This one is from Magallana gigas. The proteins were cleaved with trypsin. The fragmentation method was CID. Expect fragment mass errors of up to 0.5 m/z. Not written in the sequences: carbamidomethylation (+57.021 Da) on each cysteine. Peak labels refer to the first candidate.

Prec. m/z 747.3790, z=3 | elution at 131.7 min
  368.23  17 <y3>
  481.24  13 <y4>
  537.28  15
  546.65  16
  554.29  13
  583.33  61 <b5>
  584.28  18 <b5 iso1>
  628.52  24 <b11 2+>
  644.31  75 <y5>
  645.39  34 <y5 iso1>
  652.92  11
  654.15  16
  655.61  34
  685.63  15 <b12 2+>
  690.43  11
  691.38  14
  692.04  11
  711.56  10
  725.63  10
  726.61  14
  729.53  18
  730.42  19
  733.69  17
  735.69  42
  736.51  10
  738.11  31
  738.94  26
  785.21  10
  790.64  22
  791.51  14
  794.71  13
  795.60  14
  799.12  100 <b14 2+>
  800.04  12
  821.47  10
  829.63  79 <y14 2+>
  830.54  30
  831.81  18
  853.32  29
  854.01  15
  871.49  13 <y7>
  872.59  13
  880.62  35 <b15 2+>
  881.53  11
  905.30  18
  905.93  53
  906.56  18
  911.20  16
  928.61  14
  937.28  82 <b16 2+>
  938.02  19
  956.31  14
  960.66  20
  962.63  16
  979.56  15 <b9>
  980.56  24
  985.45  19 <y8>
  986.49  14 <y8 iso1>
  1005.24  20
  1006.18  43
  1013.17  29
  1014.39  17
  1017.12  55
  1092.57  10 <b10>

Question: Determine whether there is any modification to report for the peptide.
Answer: No.

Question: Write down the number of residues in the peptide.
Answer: A total of 19 residues.

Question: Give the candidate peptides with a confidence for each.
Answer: KDPEIPLGELYNNIYIHPD - almost certain, 99%

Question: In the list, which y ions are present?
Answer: y3, y4, y5, y7, y8 and y14.

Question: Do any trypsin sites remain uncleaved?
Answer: The missed-cleavage count is 1, with no cut after K1.

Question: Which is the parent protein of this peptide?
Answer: pyruvate dehydrogenase (acetyl-transferring) (CGI_10004181, K1QI11), residues 412 to 430 (shared; other genes: 6).

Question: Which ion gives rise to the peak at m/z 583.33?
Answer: m/z 583.33 is labelled b5, which refers to the first 5 residues (KDPEI), charge 1+.